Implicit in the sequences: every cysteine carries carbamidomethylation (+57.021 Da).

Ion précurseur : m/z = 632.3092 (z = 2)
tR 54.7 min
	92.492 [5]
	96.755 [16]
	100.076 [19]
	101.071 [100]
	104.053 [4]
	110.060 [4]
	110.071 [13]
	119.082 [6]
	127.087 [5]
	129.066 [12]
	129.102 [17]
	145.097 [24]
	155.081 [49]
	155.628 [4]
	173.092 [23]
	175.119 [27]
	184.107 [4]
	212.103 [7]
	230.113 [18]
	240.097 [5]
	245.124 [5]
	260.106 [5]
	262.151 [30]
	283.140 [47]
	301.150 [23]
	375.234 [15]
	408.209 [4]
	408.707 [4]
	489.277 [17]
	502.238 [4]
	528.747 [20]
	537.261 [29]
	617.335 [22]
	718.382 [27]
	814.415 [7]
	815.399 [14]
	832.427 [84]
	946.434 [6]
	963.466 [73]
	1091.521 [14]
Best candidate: ATQMNTQNLSR (99%)
Molecular formula: C49H86N18O19S
Mass error: +0.1 ppm
Intensity explained: 83%
Backbone bonds with an ion: 9 of 10
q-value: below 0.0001
Source protein: Dynamin-like GTPase OPA1, mitochondrial (TRIADDRAFT_27324, B3RZ80)
Protein positions: 335-345
Neutral mass: 1262.604 Da
Order not shown by the fragments: A1-T2
Peak assignments:
Imm-Q	101.071
Imm-M	104.053
a2	145.097
b2-H2O	155.081
b2	173.092
y1	175.119
int TQ-H2O	212.103
int TQ	230.113
y2-NH3	245.124
int QM	260.106
y2	262.151
b3-H2O	283.140
b3	301.150
y3	375.234
y4	489.277
y9-H2O^2	537.261
y5	617.335
y6	718.382
y7-H2O	814.415
y7-NH3	815.399
y7	832.427
y8-NH3	946.434
y8	963.466
y9	1091.521

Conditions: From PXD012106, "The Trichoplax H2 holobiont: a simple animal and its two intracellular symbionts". Organism: Trichoplax sp. H2. Experimental condition: material: whole animals. Digestion of the proteins employed trypsin. Mass spectrometer Q Exactive, fragmentation HCD.